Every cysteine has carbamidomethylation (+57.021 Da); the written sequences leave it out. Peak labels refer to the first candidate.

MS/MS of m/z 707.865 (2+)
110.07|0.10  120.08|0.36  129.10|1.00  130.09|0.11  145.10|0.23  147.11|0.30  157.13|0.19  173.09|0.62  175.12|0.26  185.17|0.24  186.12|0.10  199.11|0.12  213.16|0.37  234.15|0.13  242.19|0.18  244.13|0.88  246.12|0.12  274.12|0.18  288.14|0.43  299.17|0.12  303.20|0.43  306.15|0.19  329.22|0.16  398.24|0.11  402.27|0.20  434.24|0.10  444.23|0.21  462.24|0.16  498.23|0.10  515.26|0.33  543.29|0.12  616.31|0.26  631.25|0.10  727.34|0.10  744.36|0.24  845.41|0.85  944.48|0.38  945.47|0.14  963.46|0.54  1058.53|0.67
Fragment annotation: 175.12 [y1], 515.26 [y4], 616.31 [y5], 744.36 [y6], 845.41 [y7], 944.48 [y8], 1058.53 [y9], 173.09 [b2], 244.13 [b3], 498.23 [y4-NH3], 727.34 [y6-NH3], 145.10 [a2], 199.11 [int TP], 299.17 [int AIN], 398.24 [int AINV]
Proposed sequence: TAAINVTQTPNER
Estimated confidence: secure, 99%
Matched intensity: 46%
Backbone bonds with an ion: 9 of 12
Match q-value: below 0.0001
Protein's organism: Neurospora crassa
Residues whose order the peaks leave open: T1-A2, P10-E12

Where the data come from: The sample comes from Neurospora crassa. The sample: strain: FGSC 2489; genotype: wild type; medium: Vogel's salts, pre-grown on 2% sucrose; treatment: cellobiose; dose: 0.5%; time: 2 minute. Proteins were digested with trypsin. Spectra from Q Exactive.